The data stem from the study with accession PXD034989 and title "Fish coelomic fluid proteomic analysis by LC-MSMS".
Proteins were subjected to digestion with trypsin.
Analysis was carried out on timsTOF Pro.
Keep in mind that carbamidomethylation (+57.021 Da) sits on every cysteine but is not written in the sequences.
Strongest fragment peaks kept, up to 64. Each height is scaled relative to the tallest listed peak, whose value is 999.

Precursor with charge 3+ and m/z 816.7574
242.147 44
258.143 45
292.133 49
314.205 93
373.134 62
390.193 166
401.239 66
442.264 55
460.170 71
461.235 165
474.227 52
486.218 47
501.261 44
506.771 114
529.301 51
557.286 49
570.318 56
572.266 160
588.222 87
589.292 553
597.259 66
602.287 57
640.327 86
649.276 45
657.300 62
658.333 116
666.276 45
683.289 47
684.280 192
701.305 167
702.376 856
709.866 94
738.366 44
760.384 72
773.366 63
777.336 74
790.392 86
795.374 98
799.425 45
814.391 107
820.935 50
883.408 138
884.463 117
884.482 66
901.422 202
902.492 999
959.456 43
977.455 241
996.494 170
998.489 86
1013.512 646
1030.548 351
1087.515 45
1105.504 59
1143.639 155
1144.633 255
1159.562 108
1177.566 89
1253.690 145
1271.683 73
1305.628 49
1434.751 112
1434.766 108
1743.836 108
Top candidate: SILSQEDQIYQLQSILQANEK
Estimated confidence: confident
PTMs: none
Intensity explained: 68%
Cleavages seen: 15 of 20
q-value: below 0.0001
Protein match: Fibrinogen gamma chain (LOC113107974, A0A6P6PZH1)
Position in protein: 120-140
Measured neutral mass: 2447.250 Da
Order not shown by the fragments: S1-L3, S14-I15, N19-K21
Fragment annotation:
y3+ +NEK	390.193
y4+ +A	461.235
y5+ +Q	589.292
y6+ +L	702.376
y8+ +SI	902.492
y9+ +Q	1030.548
y10+ +L	1143.639
y11+ +Q	1271.683
y12+ +Y	1434.766
b3+ +SIL	314.205
b4+ +S	401.239
b5+ +Q	529.301
b6+ +E	658.333
b7+ +D	773.366
b8+ +Q	901.422
b10+ +IY	1177.566
b11+ +Q	1305.628
y2-H2O+	258.143
y5-NH3+	572.266
y8-H2O+	884.482
y9-NH3+	1013.512
y9-H2O++	506.771
y11-H2O+	1253.690
b6-H2O+	640.327
b8-H2O+	883.408
b9-H2O+	996.494
b10-H2O+	1159.562
internal-QI	242.147
internal-QED	373.134
internal-ILSQ	442.264
internal-EDQI	486.218